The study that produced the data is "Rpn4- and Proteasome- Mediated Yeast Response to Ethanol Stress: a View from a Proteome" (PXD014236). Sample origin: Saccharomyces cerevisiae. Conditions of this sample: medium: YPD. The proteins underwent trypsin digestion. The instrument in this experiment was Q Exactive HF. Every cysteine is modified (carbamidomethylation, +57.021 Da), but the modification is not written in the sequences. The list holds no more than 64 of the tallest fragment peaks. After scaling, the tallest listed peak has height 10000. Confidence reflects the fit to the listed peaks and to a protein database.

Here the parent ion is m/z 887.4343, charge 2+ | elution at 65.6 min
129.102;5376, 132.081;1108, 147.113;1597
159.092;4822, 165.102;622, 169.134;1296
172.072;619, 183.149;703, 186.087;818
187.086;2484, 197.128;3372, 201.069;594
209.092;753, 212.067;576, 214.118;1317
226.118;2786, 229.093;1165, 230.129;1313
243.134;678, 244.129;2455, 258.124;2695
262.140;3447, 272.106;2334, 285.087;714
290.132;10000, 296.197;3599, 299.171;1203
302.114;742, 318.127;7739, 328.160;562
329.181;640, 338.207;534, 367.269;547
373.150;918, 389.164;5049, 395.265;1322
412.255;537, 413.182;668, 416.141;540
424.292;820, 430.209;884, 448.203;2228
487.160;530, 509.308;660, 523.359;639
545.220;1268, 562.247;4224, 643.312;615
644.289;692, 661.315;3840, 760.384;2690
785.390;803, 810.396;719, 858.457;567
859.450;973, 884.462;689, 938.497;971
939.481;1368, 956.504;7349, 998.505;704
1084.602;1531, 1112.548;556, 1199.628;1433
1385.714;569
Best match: MWAWDKPVVVNGEDK
P(correct): 0.99
Monoisotopic mass: 1772.8556 Da | Precursor error: -0.9 ppm | Explained intensity: 78% | Bond coverage: 12 of 14 | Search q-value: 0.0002
Ion assignments: y1 147.113 | y2 262.140 | y4 448.203 | y5 562.247 | y6 661.315 | y7 760.384 | y8 859.450 | y9 956.504 | y10 1084.602 | y11 1199.628 | y12 1385.714 | b2 318.127 | b3 389.164 | y1-H2O 129.102 | y2-H2O 244.129 | y5-NH3 545.220 | y6-NH3 644.289 | y9-H2O 938.497 | y9-NH3 939.481 | a2 290.132 | PV-CO internal 169.134 | NG internal 172.072 | PV internal 197.128 | VN internal 214.118 | WA-CO internal 230.129 | WA internal 258.124 | PVV internal 296.197 | WD internal 302.114 | AWD internal 373.150 | PVVV internal 395.265 | VVVN internal 412.255 | NGED internal 416.141 | KPVV internal 424.292 | WDK internal 430.209 | PVVVN internal 509.308 | imm W 159.092